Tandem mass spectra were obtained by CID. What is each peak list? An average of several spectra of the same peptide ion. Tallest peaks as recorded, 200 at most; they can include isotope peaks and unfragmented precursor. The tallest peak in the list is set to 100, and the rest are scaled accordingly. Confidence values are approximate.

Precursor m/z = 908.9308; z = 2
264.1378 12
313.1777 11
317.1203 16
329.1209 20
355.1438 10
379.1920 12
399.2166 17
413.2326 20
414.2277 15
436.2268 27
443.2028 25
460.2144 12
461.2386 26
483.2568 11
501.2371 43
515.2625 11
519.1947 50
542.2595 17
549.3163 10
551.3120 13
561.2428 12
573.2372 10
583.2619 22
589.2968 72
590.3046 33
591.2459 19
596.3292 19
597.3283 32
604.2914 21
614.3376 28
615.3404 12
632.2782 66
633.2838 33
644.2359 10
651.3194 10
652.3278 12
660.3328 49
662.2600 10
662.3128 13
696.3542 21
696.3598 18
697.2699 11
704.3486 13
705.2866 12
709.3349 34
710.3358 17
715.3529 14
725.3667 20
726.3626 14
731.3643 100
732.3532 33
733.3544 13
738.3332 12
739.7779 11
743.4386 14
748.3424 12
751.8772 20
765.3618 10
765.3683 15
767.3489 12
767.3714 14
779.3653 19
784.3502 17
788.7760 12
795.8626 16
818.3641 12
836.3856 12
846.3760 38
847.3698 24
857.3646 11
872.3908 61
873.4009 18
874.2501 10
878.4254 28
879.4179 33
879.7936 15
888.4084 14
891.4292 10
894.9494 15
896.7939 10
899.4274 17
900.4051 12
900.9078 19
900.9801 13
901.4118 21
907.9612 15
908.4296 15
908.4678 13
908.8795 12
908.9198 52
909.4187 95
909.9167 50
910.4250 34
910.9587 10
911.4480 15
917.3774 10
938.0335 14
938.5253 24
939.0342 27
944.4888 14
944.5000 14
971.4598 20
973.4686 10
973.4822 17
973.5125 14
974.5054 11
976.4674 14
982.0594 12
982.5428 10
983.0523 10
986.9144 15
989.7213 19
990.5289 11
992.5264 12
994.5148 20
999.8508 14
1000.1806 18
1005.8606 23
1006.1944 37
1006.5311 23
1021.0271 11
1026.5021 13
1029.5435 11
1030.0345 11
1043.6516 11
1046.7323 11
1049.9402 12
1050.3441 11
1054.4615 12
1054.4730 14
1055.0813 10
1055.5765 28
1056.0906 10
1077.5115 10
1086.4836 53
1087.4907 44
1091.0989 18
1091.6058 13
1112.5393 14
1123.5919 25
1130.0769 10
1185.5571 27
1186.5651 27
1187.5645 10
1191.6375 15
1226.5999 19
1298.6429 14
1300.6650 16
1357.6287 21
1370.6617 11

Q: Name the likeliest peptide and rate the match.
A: AGGMMALVDVYC(cam)LFNR
ID confidence: secure, 99%
Could also be: n/a

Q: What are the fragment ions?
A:
317.1203 b4
399.2166 int ALVD
436.2268 y3
519.1947 b6
549.3163 y4
604.2914 a7
632.2782 b7
633.2838 b7+i
709.3349 y5
710.3358 y5+i
731.3643 b8
836.3856 y14-NH3(2+)
846.3760 b9
847.3698 b9+i
872.3908 y6
873.4009 y6+i
900.4051 p-NH3(2+)
900.9078 p-NH3(2+)+i
901.4118 p-NH3(2+)+2i
908.9198 p(2+)
909.4187 p(2+)+i
909.9167 p(2+)+2i
910.4250 p(2+)+3i
971.4598 y7
1086.4836 y8
1087.4907 y8+i
1185.5571 y9
1186.5651 y9+i
1187.5645 y9+2i
1298.6429 y10